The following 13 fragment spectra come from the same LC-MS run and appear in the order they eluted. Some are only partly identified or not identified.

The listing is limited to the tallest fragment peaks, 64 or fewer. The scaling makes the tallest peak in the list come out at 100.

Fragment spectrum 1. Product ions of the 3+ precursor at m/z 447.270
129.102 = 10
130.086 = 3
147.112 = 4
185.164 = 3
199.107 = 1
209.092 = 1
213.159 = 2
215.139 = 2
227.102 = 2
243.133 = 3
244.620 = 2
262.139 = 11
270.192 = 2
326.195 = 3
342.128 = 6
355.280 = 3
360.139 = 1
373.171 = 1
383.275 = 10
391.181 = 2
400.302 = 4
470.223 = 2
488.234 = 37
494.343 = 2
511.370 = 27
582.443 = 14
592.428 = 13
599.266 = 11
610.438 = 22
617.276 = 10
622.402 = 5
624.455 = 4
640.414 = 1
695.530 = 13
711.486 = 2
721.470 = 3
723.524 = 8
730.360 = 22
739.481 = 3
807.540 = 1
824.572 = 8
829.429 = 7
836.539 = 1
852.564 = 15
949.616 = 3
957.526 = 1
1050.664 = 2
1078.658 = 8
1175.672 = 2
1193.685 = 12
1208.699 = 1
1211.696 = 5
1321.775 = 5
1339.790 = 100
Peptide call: RILKVLEPEDK, near certain
Mods: none; Intensity explained: 91%; Bond coverage: 9 of 10; Residues whose order the peaks leave open: R1-I2
Interpreted peaks: 129.102: y1-H2O, 130.086: y1-NH3, 147.112: y1, 185.164: int VL-CO, 199.107: int EP-CO, 209.092: int EP-H2O, 213.159: int VL, 215.139: int LE-CO, 227.102: int EP, 243.133: int LE, 244.620: y4²⁺, 262.139: y2, 270.192: b2, 342.128: int PED, 355.280: a3, 373.171: y3-H2O, 383.275: b3, 391.181: y3, 470.223: y4-H2O, 488.234: y4, 494.343: b4-NH3, 511.370: b4, 582.443: a5, 592.428: b5-H2O, 599.266: y5-H2O, 610.438: b5, 617.276: y5, 695.530: a6, 723.524: b6, 730.360: y6, 824.572: a7, 829.429: y7, 852.564: b7, 949.616: b8, 957.526: y8, 1050.664: a9, 1078.658: b9, 1175.672: b10-H2O, 1193.685: b10, 1339.790: prec

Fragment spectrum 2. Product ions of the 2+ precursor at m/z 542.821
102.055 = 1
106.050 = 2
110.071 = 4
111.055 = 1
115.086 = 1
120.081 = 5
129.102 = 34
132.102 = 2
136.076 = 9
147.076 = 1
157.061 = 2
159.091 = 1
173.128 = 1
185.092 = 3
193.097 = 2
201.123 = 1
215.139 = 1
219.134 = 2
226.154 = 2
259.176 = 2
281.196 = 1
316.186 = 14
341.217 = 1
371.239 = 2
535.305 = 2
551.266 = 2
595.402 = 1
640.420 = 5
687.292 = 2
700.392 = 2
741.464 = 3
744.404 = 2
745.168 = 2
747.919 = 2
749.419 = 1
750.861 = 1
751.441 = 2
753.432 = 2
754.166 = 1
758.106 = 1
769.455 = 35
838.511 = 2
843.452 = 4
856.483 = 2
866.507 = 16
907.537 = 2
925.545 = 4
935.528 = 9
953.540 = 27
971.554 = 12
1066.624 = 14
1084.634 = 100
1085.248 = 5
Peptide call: IKRLEEPSL, near certain
Mods: none; Intensity explained: 65%; Bond coverage: 5 of 8; Residues whose order the peaks leave open: R3-E6
Interpreted peaks: 102.055: imm. E, 132.102: y1, 201.123: y2-H2O, 219.134: y2, 316.186: y3, 741.464: a6, 751.441: b6-H2O, 769.455: b6, 838.511: a7, 843.452: y7, 866.507: b7, 925.545: a8, 935.528: b8-H2O, 953.540: b8, 971.554: y8, 1084.634: prec

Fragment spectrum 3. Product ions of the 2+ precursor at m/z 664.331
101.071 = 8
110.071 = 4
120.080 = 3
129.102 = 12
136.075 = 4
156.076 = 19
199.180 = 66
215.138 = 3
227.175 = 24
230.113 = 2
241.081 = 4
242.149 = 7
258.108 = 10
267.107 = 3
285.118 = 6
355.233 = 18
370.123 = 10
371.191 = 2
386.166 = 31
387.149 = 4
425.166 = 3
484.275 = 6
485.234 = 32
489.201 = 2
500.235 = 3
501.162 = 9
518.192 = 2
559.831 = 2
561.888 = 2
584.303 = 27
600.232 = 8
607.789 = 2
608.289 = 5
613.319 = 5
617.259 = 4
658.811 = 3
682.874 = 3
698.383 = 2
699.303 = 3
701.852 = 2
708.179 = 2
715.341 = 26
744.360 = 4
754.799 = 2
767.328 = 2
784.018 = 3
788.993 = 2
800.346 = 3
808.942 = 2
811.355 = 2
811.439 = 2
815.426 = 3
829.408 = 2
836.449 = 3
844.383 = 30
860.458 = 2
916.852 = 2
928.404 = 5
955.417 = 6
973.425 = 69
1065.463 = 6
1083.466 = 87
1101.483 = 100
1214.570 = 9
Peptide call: IIQEEMVVTEH, near certain
Mods: none; Intensity explained: 83%; Bond coverage: 10 of 10; Residues whose order the peaks leave open: none
Interpreted peaks: 101.071: imm. Q, 110.071: imm. H, 156.076: y1, 199.180: a2, 227.175: b2, 230.113: int QE-CO, 242.149: int IQ, 258.108: int QE, 267.107: y2-H2O, 285.118: y2, 355.233: b3, 371.191: int IQE, 386.166: y3, 387.149: int QEE, 484.275: b4, 485.234: y4, 489.201: int EEMV, 500.235: int IQEE, 518.192: int QEEM, 584.303: y5, 607.789: y10²⁺, 613.319: b5, 715.341: y6, 744.360: b6, 844.383: y7, 955.417: y8-H2O, 973.425: y8, 1083.466: y9-H2O, 1101.483: y9, 1214.570: y10

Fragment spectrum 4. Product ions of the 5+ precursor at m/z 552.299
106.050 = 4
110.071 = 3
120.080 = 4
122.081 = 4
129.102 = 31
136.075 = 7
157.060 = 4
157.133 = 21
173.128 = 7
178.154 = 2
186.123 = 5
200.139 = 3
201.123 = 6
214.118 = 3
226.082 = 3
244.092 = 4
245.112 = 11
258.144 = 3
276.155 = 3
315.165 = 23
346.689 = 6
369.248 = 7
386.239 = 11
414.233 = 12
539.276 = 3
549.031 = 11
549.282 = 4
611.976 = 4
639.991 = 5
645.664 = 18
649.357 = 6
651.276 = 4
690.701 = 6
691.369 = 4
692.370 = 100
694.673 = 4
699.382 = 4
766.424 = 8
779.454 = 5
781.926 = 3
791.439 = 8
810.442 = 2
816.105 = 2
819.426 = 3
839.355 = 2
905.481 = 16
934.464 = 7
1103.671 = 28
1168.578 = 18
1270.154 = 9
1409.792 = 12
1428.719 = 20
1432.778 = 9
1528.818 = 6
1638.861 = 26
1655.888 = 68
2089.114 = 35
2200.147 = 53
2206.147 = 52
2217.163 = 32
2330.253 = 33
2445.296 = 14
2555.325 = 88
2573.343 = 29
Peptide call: AIENIQNEWKVYVKKPLDREER, likely
Interpreted peaks: 136.075: imm. Y, 157.133: a2, 766.424: y12²⁺, 1432.778: y11, 2089.114: y16, 2200.147: y17-NH3, 2217.163: y17, 2330.253: y18, 2555.325: y20-H2O, 2573.343: y20

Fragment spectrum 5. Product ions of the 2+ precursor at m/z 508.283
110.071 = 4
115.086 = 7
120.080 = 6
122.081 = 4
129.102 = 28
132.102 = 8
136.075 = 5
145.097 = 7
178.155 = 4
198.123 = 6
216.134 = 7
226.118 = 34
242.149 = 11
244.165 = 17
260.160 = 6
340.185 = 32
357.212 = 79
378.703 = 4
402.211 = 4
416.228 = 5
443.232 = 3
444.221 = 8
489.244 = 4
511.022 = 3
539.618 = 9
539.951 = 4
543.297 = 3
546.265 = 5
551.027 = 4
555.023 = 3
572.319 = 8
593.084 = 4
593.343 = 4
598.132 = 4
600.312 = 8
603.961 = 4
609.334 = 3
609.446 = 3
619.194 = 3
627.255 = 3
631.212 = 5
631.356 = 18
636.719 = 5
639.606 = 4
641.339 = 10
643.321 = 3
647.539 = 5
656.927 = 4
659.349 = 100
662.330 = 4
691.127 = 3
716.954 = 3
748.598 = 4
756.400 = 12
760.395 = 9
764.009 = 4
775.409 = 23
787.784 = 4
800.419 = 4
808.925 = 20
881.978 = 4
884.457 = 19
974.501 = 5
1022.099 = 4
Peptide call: SKWSGIPQL, very likely
Mods: none; Intensity explained: 57%; Bond coverage: 7 of 8; Residues whose order the peaks leave open: S1-K2
Interpreted peaks: 132.102: y1, 198.123: b2-H2O, 216.134: b2, 226.118: int PQ, 242.149: y2-H2O, 260.160: y2, 340.185: y3-NH3, 357.212: y3, 378.703: b7²⁺, 402.211: b3, 444.221: int WSGI, 489.244: b4, 546.265: b5, 631.356: a6, 641.339: b6-H2O, 659.349: b6, 756.400: b7, 800.419: y7, 884.457: b8

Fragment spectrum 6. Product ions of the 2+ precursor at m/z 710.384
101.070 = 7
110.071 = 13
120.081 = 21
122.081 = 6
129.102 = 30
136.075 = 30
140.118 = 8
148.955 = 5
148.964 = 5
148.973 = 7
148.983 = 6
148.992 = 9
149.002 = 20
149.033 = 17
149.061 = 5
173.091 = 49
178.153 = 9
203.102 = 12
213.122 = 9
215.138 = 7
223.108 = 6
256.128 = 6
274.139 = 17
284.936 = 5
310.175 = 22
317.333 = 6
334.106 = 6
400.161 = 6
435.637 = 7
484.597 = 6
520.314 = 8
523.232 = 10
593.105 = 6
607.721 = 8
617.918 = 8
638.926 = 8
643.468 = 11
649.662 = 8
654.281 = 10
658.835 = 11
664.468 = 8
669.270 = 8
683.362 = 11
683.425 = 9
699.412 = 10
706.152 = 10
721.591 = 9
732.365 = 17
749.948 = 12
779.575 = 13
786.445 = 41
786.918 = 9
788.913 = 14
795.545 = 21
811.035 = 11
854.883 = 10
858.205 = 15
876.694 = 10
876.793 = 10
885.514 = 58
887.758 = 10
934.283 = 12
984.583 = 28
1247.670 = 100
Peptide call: SGGSFVVSIRSGLPG, very likely
Mods: none; Intensity explained: 34%; Bond coverage: 5 of 14; Residues whose order the peaks leave open: S1-F5, I9-L13, P14-G15
Interpreted peaks: 120.081: imm. F, 173.091: y2, 699.412: y7, 786.445: y8, 885.514: y9, 984.583: y10, 1247.670: b13

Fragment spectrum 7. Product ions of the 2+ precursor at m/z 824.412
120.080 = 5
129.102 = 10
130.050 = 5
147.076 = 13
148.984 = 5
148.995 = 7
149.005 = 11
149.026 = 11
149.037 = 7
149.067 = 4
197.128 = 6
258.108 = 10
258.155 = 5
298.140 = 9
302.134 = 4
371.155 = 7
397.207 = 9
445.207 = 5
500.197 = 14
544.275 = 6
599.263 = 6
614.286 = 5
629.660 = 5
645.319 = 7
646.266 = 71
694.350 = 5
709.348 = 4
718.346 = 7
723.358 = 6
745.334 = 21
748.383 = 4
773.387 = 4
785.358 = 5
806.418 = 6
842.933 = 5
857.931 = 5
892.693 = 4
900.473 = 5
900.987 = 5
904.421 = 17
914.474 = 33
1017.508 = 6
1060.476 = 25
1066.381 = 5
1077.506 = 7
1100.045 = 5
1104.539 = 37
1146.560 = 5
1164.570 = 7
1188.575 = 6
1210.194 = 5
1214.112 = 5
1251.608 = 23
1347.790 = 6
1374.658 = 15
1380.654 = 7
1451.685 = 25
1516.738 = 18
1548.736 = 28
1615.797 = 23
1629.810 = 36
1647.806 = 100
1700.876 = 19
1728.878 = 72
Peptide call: VPAEFSIWTREAGAGG, near certain
Mods: none; Intensity explained: 36%; Bond coverage: 9 of 15; Residues whose order the peaks leave open: T9-A12, G13-G16
Interpreted peaks: 120.080: imm. F, 197.128: b2, 258.108: int EAG, 298.140: int PAE, 397.207: b4, 445.207: int PAEF, 544.275: b5, 645.319: int PAEFSI, 694.350: b12²⁺, 718.346: y8, 904.421: y9, 1017.508: y10, 1104.539: y11, 1251.608: y12, 1380.654: y13, 1451.685: y14, 1548.736: y15, 1647.806: prec

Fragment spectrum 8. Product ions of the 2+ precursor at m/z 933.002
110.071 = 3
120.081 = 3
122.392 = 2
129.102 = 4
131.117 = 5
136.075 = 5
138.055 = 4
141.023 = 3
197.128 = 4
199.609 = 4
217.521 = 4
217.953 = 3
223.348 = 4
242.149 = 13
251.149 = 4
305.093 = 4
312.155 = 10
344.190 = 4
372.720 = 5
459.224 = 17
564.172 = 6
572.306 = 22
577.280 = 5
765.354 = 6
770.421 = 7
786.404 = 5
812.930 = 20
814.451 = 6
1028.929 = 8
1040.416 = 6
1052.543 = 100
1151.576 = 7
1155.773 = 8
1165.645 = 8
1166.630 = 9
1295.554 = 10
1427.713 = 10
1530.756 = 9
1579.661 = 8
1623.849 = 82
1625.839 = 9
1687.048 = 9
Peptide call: LQPVDFIPNAPQRVVDG, very likely
Mods: none; Intensity explained: 59%; Bond coverage: 5 of 16; Residues whose order the peaks leave open: L1-Q2, P3-V4, D5-F6, P8-A10, P11-G17
Interpreted peaks: 120.081: imm. F, 197.128: int PV, 242.149: b2, 312.155: int PVD, 459.224: int PVDF, 572.306: int PVDFI, 770.421: y7, 1052.543: y10, 1165.645: y11, 1427.713: y13, 1623.849: y15

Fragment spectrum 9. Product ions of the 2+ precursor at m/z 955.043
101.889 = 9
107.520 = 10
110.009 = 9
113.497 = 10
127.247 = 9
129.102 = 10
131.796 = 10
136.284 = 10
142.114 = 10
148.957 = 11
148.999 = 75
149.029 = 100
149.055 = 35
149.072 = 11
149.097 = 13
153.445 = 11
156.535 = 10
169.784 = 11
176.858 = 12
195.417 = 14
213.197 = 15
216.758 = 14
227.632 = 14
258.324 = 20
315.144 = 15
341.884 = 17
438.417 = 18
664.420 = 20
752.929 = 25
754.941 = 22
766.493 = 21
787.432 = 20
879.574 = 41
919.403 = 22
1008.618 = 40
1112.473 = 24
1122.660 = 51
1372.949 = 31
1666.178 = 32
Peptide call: LAARAIVAIENPADVSVIS, very likely
Mods: none; Intensity explained: 21%; Bond coverage: 5 of 18; Residues whose order the peaks leave open: L1-A8, P12-V15, S16-S19
Interpreted peaks: 752.929: b15²⁺, 766.493: b8, 879.574: b9, 1008.618: b10, 1122.660: b11

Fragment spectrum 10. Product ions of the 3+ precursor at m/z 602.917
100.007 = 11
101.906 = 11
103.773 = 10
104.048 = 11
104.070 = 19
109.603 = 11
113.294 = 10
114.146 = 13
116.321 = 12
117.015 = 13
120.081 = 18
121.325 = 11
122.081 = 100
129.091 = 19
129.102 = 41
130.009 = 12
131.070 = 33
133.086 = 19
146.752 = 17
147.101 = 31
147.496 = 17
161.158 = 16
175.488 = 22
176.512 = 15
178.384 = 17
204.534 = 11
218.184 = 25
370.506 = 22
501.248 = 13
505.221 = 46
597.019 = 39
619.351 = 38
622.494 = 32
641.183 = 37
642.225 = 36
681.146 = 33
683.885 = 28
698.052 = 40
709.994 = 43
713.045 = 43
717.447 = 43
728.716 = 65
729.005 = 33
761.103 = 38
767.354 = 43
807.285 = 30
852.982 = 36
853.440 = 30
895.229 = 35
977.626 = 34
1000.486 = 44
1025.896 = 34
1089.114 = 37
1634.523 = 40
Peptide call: unknown

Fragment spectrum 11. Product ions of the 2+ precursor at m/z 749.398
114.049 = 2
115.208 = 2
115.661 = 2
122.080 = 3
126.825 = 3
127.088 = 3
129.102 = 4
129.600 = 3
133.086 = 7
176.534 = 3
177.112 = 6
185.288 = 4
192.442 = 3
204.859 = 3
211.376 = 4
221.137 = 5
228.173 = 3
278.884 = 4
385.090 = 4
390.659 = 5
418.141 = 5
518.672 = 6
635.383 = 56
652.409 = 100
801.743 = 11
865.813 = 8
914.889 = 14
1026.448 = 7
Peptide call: none found

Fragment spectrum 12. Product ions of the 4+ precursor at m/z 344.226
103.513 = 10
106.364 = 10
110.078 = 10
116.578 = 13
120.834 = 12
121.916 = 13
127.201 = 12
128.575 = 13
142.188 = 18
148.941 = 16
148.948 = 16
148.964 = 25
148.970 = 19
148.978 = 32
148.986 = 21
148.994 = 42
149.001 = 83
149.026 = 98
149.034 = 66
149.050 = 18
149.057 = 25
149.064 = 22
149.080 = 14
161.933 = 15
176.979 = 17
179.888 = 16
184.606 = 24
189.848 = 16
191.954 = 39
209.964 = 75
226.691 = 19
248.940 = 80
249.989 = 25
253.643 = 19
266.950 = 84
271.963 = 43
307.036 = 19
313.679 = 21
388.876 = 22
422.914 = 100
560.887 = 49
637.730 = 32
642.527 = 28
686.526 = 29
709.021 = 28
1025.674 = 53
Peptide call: none found

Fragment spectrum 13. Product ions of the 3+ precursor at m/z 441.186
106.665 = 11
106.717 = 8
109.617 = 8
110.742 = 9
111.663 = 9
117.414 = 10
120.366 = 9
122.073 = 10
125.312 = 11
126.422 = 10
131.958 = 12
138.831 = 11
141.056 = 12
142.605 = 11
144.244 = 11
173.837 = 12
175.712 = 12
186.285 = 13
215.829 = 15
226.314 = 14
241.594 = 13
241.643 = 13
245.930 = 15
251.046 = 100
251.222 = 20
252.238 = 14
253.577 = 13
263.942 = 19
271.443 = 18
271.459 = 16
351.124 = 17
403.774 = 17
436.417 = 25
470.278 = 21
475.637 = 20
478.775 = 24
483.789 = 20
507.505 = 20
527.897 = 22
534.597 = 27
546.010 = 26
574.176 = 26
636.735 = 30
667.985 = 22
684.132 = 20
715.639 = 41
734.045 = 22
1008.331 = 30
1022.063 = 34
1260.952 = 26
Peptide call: unknown

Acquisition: The sample was obtained from Bos taurus. Which protease was used? None; the peptides were measured undigested.